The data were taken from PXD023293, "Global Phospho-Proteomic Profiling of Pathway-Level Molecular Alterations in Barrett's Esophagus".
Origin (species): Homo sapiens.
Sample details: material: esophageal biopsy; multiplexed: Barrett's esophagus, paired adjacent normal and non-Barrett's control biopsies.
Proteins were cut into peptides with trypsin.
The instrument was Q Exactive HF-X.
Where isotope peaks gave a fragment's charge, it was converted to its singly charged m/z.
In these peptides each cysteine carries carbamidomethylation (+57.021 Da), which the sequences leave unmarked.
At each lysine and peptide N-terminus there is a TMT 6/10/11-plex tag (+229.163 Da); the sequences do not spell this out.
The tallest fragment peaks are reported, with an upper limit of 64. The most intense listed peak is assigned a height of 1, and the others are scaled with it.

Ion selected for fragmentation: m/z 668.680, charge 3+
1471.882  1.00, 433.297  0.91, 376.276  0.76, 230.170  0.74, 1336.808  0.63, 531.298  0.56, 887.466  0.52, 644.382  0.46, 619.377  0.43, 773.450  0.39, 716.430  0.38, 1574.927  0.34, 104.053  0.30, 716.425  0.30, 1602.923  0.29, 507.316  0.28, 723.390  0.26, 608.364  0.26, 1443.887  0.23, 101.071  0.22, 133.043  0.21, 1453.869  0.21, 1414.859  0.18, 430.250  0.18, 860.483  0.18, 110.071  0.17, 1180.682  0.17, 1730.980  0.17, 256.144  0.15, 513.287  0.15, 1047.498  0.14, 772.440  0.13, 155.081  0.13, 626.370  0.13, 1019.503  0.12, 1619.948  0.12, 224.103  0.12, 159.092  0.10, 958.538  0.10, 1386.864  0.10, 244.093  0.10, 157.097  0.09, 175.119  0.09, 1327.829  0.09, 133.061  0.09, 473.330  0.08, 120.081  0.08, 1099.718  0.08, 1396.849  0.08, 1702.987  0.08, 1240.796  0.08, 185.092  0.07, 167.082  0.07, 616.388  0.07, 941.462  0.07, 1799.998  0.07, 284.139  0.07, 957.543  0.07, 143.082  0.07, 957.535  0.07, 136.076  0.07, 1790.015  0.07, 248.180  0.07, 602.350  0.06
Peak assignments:
376.276 → y1 +K
433.297 → y2 +G
619.377 → y3 +W
716.430 → y4 +P
773.450 → y5 +G
860.483 → y6 +S
957.535 → y7 +P
430.250 → b2 +EA
531.298 → b3 +T
644.382 → b4 +L
772.440 → b5 +Q
887.466 → b6 +D
1047.498 → b7 +C
602.350 → y3-NH3
513.287 → b3-H2O
626.370 → b4-H2O
616.388 → a4
1019.503 → a7
101.071 → Q immonium
133.043 → C(cam) immonium
159.092 → W immonium
230.170 → whole tag
Peptide candidates:
* EATLQDCPSGPWGK (99%)
Mods: only the fixed ones
Theoretical neutral mass: 2003.0188 Da
Intensity explained: 49%
Organism: Homo sapiens
Neutral mass: 2003.018 Da